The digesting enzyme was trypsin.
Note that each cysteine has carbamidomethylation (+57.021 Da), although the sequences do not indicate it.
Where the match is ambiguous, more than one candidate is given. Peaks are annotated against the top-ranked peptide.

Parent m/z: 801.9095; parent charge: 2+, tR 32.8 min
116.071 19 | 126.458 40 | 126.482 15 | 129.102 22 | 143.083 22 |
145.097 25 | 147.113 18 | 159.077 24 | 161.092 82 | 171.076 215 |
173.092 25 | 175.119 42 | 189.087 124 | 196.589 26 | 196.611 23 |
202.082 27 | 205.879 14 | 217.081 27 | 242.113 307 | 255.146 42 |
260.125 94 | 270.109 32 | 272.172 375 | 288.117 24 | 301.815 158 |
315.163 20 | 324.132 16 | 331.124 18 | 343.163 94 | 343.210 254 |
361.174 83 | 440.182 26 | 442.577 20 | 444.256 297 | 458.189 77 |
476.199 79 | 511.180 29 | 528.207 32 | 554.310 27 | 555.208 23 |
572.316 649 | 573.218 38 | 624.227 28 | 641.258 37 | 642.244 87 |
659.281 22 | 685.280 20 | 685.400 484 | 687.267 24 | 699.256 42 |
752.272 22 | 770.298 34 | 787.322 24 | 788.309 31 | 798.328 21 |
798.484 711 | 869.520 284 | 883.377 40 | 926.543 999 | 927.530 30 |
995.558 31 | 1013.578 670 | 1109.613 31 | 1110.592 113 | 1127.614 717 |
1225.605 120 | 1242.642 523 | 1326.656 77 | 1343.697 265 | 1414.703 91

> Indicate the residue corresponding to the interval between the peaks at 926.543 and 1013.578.
gap=87.035; residue=serine (S); residue mass=87.032

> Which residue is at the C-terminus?
Arginine, R.

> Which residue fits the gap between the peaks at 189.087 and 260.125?
The observed gap, 71.038, agrees with the residue mass of alanine (A), 71.037.

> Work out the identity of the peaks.
y1 +R at 175.119, y2 +P at 272.172, y3 +A at 343.210, y4 +T at 444.256, y5 +Q at 572.316, y6 +I at 685.400, y7 +L at 798.484, y8 +A at 869.520, y9 +G at 926.543, y10 +S at 1013.578, y11 +N at 1127.614, y12 +D at 1242.642, y13 +T at 1343.697, b2 +TS at 189.087, b3 +A at 260.125, b4 +T at 361.174, b5 +D at 476.199, y2-NH3 at 255.146, y5-H2O at 554.310, y10-H2O at 995.558, y11-H2O at 1109.613, y11-NH3 at 1110.592, y12-NH3 at 1225.605, y13-NH3 at 1326.656, b2-H2O at 171.076, b3-H2O at 242.113, b4-H2O at 343.163, b5-H2O at 458.189, b6-NH3 at 573.218, b9-H2O at 787.322, b9-NH3 at 788.309, a2 at 161.092, int(AT-CO) at 145.097, int(SA) at 159.077, int(AT) at 173.092, int(NS) at 202.082, int(TD) at 217.081, int(ATD-H2O) at 270.109, int(ATD) at 288.117, int(TDN) at 331.124

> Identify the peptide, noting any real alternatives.
TSATDNSGALIQTAPR
How sure: 0.99

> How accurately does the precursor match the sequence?
theoretical_mz=801.9077; error=+2.2 ppm.